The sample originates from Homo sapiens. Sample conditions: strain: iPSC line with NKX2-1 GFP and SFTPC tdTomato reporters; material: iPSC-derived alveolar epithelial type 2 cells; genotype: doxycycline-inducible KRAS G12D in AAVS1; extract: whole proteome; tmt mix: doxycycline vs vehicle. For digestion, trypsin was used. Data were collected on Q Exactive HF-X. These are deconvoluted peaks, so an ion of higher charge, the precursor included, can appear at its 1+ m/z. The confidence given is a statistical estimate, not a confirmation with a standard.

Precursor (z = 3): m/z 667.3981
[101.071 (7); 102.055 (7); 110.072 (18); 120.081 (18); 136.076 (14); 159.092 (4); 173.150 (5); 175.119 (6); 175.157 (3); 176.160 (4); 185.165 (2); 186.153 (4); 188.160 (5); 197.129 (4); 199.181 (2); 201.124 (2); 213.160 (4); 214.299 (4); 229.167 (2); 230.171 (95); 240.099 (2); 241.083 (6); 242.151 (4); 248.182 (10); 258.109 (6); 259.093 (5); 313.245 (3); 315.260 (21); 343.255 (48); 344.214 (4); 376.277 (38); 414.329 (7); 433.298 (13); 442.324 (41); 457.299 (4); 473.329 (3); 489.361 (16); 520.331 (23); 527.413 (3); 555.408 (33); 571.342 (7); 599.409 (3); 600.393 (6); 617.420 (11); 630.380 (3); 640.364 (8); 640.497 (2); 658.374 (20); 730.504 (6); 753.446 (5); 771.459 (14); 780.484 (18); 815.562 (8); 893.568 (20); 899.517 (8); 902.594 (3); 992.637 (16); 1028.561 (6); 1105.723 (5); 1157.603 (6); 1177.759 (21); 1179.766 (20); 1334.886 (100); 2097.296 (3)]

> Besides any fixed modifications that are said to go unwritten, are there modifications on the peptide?
Yes, list a TMT 6/10/11-plex tag on the N-terminus and a TMT 6/10/11-plex tag on K13.

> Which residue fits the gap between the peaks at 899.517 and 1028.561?
The peaks are 129.044 apart, matching glutamate (E) with residue mass 129.043.

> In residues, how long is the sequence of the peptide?
13 residues in total.

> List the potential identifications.
[+229.1629]-NINSLQEELLQLK[+229.1629] - 99%

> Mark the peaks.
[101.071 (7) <imm. Q>; 102.055 (7) <imm. E>; 110.072 (18) <unknown>; 120.081 (18) <unknown>; 136.076 (14) <unknown>; 159.092 (4) <unknown>; 173.150 (5) <unknown>; 175.119 (6) <unknown>; 175.157 (3) <unknown>; 176.160 (4) <unknown>; 185.165 (2) <unknown>; 186.153 (4) <unknown>; 188.160 (5) <unknown>; 197.129 (4) <unknown>; 199.181 (2) <unknown>; 201.124 (2) <unknown>; 213.160 (4) <unknown>; 214.299 (4) <unknown>; 229.167 (2) <unknown>; 230.171 (95) <cleaved tag>; 240.099 (2) <unknown>; 241.083 (6) <unknown>; 242.151 (4) <unknown>; 248.182 (10) <unknown>; 258.109 (6) <unknown>; 259.093 (5) <unknown>; 313.245 (3) <unknown>; 315.260 (21) <unknown>; 343.255 (48) <unknown>; 344.214 (4) <b1>; 376.277 (38) <y1>; 414.329 (7) <unknown>; 433.298 (13) <unknown>; 442.324 (41) <unknown>; 457.299 (4) <b2>; 473.329 (3) <unknown>; 489.361 (16) <y2>; 520.331 (23) <unknown>; 527.413 (3) <unknown>; 555.408 (33) <unknown>; 571.342 (7) <b3>; 599.409 (3) <y3-H2O>; 600.393 (6) <y3-NH3>; 617.420 (11) <y3>; 630.380 (3) <a4>; 640.364 (8) <b4-H2O>; 640.497 (2) <unknown>; 658.374 (20) <b4>; 730.504 (6) <y4>; 753.446 (5) <b5-H2O>; 771.459 (14) <b5>; 780.484 (18) <unknown>; 815.562 (8) <unknown>; 893.568 (20) <unknown>; 899.517 (8) <b6>; 902.594 (3) <unknown>; 992.637 (16) <unknown>; 1028.561 (6) <b7>; 1105.723 (5) <unknown>; 1157.603 (6) <b8>; 1177.759 (21) <unknown>; 1179.766 (20) <unknown>; 1334.886 (100) <unknown>; 2097.296 (3) <unknown>]

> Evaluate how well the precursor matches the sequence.
Calculation gives m/z 667.3979, hence an error of +0.3 ppm.